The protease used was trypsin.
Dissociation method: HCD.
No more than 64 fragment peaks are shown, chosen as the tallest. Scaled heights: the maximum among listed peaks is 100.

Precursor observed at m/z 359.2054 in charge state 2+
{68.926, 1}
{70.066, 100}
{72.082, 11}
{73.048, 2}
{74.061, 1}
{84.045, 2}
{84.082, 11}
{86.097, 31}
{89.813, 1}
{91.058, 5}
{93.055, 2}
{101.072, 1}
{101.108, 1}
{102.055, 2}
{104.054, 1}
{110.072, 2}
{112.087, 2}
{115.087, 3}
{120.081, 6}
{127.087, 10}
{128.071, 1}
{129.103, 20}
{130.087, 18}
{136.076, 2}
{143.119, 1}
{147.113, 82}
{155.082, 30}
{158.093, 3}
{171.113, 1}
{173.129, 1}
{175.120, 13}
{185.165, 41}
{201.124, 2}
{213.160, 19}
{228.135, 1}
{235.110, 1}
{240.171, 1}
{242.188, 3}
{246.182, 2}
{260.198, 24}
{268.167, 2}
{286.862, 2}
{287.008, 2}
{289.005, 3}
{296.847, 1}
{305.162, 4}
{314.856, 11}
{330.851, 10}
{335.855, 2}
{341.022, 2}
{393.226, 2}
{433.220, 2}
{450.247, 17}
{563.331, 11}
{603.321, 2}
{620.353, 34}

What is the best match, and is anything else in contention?
PGLGAFR (confidence 0.98)

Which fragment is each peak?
{"70.07": "Imm-P", "86.10": "Imm-L/I", "112.09": "Imm-R-NH3", "120.08": "Imm-F", "127.09": "a2", "143.12": "internal GL-CO", "155.08": "b2", "158.09": "y1-NH3", "171.11": "internal GL", "175.12": "y1", "228.14": "internal GLG", "240.17": "a3", "268.17": "b3", "305.16": "y2-NH3", "393.23": "y3", "433.22": "y4-NH3", "450.25": "y4", "563.33": "y5", "603.32": "y6-NH3", "620.35": "y6"}

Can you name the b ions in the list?
b2 and b3.

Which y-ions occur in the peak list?
y1, y3, y4, y5 and y6.

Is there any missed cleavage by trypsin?
No missed cleavages.